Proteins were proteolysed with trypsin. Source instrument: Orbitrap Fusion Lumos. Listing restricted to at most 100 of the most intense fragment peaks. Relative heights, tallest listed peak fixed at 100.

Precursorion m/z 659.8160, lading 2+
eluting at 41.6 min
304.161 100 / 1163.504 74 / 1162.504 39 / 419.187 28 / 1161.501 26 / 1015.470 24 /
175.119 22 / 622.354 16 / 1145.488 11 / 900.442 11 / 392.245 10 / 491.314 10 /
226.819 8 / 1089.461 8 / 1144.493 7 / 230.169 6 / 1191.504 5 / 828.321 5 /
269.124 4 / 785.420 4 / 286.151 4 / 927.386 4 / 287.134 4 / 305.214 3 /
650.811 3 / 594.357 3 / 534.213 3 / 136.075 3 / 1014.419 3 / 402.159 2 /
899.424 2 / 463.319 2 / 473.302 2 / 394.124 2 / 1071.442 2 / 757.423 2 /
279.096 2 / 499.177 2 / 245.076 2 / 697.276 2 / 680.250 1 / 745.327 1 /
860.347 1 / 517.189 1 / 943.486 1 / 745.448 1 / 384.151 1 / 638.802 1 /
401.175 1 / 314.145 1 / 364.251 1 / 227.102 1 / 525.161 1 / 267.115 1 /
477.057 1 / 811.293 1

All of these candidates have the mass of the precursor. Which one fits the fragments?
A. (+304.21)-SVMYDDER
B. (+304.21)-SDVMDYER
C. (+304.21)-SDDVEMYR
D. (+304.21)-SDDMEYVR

The answer is A. How many b and y ions match? 13 for A, 6 for B, 4 for C and 4 for D.

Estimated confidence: 0.99
Peak annotations: 175.119: y1, 304.161: y2, 419.187: y3, 534.213: y4, 697.276: y5, 828.321: y6, 927.386: y7, 392.245: b1, 491.314: b2, 622.354: b3, 785.420: b4, 900.442: b5, 1015.470: b6, 286.151: y2-H2O, 287.134: y2-NH3, 401.175: y3-H2O, 402.159: y3-NH3, 517.189: y4-NH3, 680.250: y5-NH3, 811.293: y6-NH3, 473.302: b2-H2O, 364.251: a1, 463.319: a2, 594.357: a3, 757.423: a4, 650.811: parent-H2O^2, 245.076: int(DE), 279.096: int(YD), 394.124: int(YDD), 525.161: int(MYDD), 136.075: Y immonium, 305.214: whole tag